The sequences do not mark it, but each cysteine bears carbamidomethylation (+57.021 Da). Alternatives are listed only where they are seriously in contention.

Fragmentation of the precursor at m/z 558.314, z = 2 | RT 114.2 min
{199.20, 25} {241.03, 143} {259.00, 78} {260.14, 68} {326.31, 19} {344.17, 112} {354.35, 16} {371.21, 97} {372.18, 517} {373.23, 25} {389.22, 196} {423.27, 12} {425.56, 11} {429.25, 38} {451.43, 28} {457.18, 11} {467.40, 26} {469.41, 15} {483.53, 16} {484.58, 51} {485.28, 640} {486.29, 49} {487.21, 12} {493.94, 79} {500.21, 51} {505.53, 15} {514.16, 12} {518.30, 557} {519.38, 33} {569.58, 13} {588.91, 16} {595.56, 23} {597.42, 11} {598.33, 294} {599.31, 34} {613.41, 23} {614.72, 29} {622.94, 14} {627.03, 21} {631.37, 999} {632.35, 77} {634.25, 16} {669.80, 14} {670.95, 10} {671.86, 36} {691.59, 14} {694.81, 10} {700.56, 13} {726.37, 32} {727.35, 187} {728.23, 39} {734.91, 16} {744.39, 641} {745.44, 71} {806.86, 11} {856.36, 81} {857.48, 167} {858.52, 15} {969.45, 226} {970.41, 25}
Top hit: (ac)-SEILIEEIK
How sure: very high
Modifications: acetylation on the N-terminus; Molecular formula: C50H86N10O18; Theoretical neutral mass: 1114.6122 Da; Bond coverage: 8 of 8; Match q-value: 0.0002; Protein: Eukaryotic translation initiation factor 3 subunit B (SPAC25G10.08, Q10425); Residues: 2-10; Measured neutral mass: 1114.613 Da; Order not fixed by the main ion series: none
Peak annotations:
389.22  y_3
518.30  y_4
631.37  y_5
744.39  y_6
857.48  y_7
429.25  y_7(2+)
493.94  y_8(2+)
259.00  b_2
372.18  b_3
485.28  b_4
598.33  b_5
727.35  b_6
856.36  b_7
969.45  b_8
371.21  y_3-18
500.21  y_4-18
613.41  y_5-18
726.37  y_6-18
241.03  b_2-18
344.17  a_3
373.23  b_3 M+1
486.29  b_4 M+1
519.38  y_4 M+1
599.31  b_5 M+1
632.35  y_5 M+1
728.23  b_6 M+1
745.44  y_6 M+1
858.52  y_7 M+1
970.41  b_8 M+1

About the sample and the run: Biological source: Schizosaccharomyces pombe OY26. The sample: strain: oy26; material: whole cell lysate; extract: in-gel digest with AspN. Peptides were produced with Asp-N as the protease. Precursors were fragmented using CID; instrument: LTQ Orbitrap Elite. Expect fragment mass errors of up to 0.5 m/z.